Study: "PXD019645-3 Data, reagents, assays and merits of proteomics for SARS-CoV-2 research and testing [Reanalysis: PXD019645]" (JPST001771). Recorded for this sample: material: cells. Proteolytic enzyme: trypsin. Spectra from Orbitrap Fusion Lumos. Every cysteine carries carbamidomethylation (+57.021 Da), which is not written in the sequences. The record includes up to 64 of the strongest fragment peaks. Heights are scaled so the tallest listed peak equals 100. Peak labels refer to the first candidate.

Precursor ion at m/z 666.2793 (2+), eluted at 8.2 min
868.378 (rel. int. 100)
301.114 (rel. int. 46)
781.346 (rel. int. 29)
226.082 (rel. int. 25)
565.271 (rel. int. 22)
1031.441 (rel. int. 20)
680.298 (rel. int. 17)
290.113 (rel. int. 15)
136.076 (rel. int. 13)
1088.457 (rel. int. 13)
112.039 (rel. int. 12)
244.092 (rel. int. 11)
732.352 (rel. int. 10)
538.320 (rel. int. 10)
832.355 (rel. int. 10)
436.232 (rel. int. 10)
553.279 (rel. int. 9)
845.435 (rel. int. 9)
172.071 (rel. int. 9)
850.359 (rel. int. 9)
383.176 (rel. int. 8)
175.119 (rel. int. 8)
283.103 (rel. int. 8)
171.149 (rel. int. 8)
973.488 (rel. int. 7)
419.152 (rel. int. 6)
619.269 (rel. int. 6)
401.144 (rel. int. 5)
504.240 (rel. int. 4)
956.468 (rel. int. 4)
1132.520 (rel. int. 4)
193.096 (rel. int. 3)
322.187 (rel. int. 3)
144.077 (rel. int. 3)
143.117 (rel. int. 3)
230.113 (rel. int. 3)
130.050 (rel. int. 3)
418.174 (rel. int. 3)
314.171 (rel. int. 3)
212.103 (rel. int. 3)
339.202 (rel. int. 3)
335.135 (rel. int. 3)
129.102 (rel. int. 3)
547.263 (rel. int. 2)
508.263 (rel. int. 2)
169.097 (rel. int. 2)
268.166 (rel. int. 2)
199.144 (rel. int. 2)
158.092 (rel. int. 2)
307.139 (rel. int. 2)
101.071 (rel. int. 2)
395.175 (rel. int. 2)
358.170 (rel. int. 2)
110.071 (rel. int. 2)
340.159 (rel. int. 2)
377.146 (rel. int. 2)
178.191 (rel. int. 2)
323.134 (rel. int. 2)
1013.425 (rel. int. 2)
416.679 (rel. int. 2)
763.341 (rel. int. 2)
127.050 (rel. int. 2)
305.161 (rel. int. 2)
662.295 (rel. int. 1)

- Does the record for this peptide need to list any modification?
  Yes. The peptide carries the following: acetylation on the N-terminus.

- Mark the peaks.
  y1 +R at 175.119 | y2 +F at 322.187 | y3 +N at 436.232 | y4 +E at 565.271 | y5 +D at 680.298 | y6 +T at 781.346 | y7 +S at 868.378 | y8 +Y at 1031.441 | y9 +G at 1088.457 | b1 +(+42.01)-S at 130.050 | b2 +N at 244.092 | b3 +G at 301.114 | y1-NH3 at 158.092 | y2-NH3 at 305.161 | y4-H2O at 547.263 | y6-H2O at 763.341 | y7-H2O at 850.359 | y8-H2O at 1013.425 | b2-H2O at 226.082 | b3-H2O at 283.103 | internal NG-CO at 144.077 | internal NG at 172.071 | internal NGY at 335.135 | Y immonium at 136.076

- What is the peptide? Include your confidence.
  (+42.01)-SNGYSTDENFR
Estimated confidence: secure, 99%